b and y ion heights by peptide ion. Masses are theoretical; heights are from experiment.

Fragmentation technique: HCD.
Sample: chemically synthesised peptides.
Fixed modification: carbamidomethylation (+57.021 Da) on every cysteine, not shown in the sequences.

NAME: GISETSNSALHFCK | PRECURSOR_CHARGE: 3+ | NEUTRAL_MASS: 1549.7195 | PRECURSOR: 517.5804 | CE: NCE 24
147.113 10 <y1>
171.113 130 <b2>
258.145 30 <b3>
307.143 20 <y2>
454.212 30 <y3>
488.737 20 <y8^2+>
532.253 80 <y9^2+>
582.777 290 <y10^2+>
591.271 40 <y4>
647.298 100 <y11^2+>
690.814 999 <y12^2+>
704.355 20 <y5>
775.392 20 <y6>
862.424 20 <y7>
976.467 20 <y8>
1063.499 20 <y9>
1164.547 10 <y10>
END

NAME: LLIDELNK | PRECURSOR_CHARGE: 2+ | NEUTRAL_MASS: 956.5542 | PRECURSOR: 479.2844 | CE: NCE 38
147.113 179 <y1>
227.175 589 <b2>
261.156 999 <y2>
374.240 410 <y3>
503.282 337 <y4>
618.309 610 <y5>
731.393 778 <y6>
844.477 200 <y7>
END

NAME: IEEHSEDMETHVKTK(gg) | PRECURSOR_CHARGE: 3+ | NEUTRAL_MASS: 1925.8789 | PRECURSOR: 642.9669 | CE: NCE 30
243.134 549 <b2>
363.716 420 <y5^2+>
372.177 80 <b3>
414.240 460 <y6^2+>
490.298 440 <y3>
509.235 150 <b4>
544.282 350 <y8^2+>
589.367 679 <y4>
601.795 140 <y9^2+>
666.317 150 <y10^2+>
669.767 200 <b11^2+>
709.833 939 <y11^2+>
726.426 350 <y5>
778.362 999 <y12^2+>
827.473 280 <y6>
833.872 290 <b14^2+>
840.337 460 <b7>
842.883 639 <y13^2+>
907.405 430 <y14^2+>
956.516 90 <y7>
1100.420 260 <b9>
1201.468 190 <b10>
END

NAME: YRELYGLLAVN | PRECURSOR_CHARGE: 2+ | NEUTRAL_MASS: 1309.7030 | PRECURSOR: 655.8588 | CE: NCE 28
133.061 519 <y1>
232.129 430 <y2>
303.166 80 <y3>
320.172 20 <b2>
416.250 60 <y4>
448.237 180 <b7^2+>
504.779 350 <b8^2+>
540.298 210 <b9^2+>
562.298 50 <b4>
725.362 60 <b5>
782.383 60 <b6>
895.467 529 <b7>
1008.551 410 <b8>
1079.588 999 <b9>
1178.657 230 <b10>
END

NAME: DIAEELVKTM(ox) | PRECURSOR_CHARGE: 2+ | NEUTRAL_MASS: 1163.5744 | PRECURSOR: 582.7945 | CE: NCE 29
166.053 150 <y1>
229.118 999 <b2>
267.101 330 <y2>
300.155 529 <b3>
304.178 20 <y5^2+>
368.699 20 <y6^2+>
395.196 899 <y3>
429.198 220 <b4>
433.220 30 <y7^2+>
468.739 80 <y8^2+>
494.264 729 <y4>
525.281 20 <y9^2+>
558.241 210 <b5>
607.348 539 <y5>
671.325 130 <b6>
736.391 649 <y6>
770.393 50 <b7>
865.434 410 <y7>
936.471 649 <y8>
999.536 30 <b9>
END

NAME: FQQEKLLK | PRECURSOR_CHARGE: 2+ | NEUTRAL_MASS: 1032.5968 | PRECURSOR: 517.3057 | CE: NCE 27
147.113 400 <y1>
260.197 100 <y2>
276.134 599 <b2>
443.771 300 <y7^2+>
501.376 100 <y4>
630.419 200 <y5>
758.477 999 <y6>
774.414 200 <b6>
887.499 300 <b7>
END

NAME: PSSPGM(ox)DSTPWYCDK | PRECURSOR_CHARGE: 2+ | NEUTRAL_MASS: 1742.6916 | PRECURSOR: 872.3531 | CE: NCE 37
147.113 170 <y1>
185.092 200 <b2>
262.140 270 <y2>
272.124 60 <b3>
422.170 709 <y3>
585.234 539 <y4>
586.240 30 <y9^2+>
688.261 40 <b7>
736.795 90 <y12^2+>
771.313 150 <y5>
868.366 999 <y6>
876.340 30 <b9>
969.413 150 <y7>
1056.446 140 <y8>
1171.472 120 <y9>
1375.529 30 <y11>
END

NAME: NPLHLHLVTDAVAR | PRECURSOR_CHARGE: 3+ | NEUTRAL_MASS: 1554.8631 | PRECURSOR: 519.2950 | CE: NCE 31
175.119 70 <y1>
212.103 50 <b2>
246.156 50 <y2>
266.148 20 <y5^2+>
316.672 20 <y6^2+>
325.187 70 <b3>
345.224 70 <y3>
356.698 230 <b6^2+>
413.240 200 <b7^2+>
416.262 310 <y4>
462.246 30 <b4>
462.774 50 <b8^2+>
491.277 90 <y9^2+>
513.298 30 <b9^2+>
531.289 280 <y5>
547.819 60 <y10^2+>
570.812 30 <b10^2+>
575.330 50 <b5>
606.330 10 <b11^2+>
616.349 250 <y11^2+>
632.336 999 <y6>
672.891 120 <y12^2+>
712.389 210 <b6>
721.417 80 <y13^2+>
731.405 460 <y7>
825.473 50 <b7>
844.489 160 <y8>
981.548 140 <y9>
1094.632 30 <y10>
END

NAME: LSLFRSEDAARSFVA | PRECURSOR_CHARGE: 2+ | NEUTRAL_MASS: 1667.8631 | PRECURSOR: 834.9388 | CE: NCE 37
189.123 140 <y2>
201.123 400 <b2>
314.207 50 <b3>
579.325 90 <y5>
604.805 80 <y11^2+>
617.377 100 <b5>
623.831 220 <b11^2+>
650.362 210 <y6>
667.347 120 <b12^2+>
721.399 999 <y7>
740.881 130 <b13^2+>
790.415 160 <b14^2+>
833.452 110 <b7>
836.426 200 <y8>
948.479 739 <b8>
965.469 120 <y9>
1019.516 190 <b9>
1052.501 549 <y10>
1090.553 230 <b10>
END

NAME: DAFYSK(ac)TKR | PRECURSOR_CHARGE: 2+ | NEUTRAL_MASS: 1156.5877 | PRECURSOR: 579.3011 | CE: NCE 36
175.119 260 <y1>
187.071 240 <b2>
287.687 50 <y4^2+>
303.214 70 <y2>
331.203 90 <y5^2+>
334.140 130 <b3>
404.262 120 <y3>
412.735 170 <y6^2+>
486.269 140 <y7^2+>
521.788 30 <y8^2+>
574.367 190 <y4>
661.399 999 <y5>
824.462 939 <y6>
971.531 290 <y7>
END

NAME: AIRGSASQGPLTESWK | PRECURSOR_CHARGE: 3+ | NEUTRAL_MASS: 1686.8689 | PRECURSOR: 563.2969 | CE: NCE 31
147.113 200 <y1>
185.128 30 <b2>
278.664 50 <b6^2+>
322.180 110 <b7^2+>
325.661 20 <y5^2+>
333.192 150 <y2>
341.230 70 <b3>
382.203 10 <y6^2+>
386.209 50 <b8^2+>
398.251 20 <b4>
414.720 130 <b9^2+>
420.224 300 <y3>
430.729 659 <y7^2+>
459.240 100 <y8^2+>
463.246 40 <b10^2+>
485.283 110 <b5>
523.269 20 <y9^2+>
549.267 320 <y4>
556.320 599 <b6>
570.312 30 <b12^2+>
643.352 509 <b7>
650.314 999 <y5>
674.331 10 <y13^2+>
752.381 30 <y14^2+>
763.398 480 <y6>
771.411 470 <b8>
828.432 679 <b9>
860.451 789 <y7>
917.473 809 <y8>
1038.569 10 <b11>
1045.531 20 <y9>
END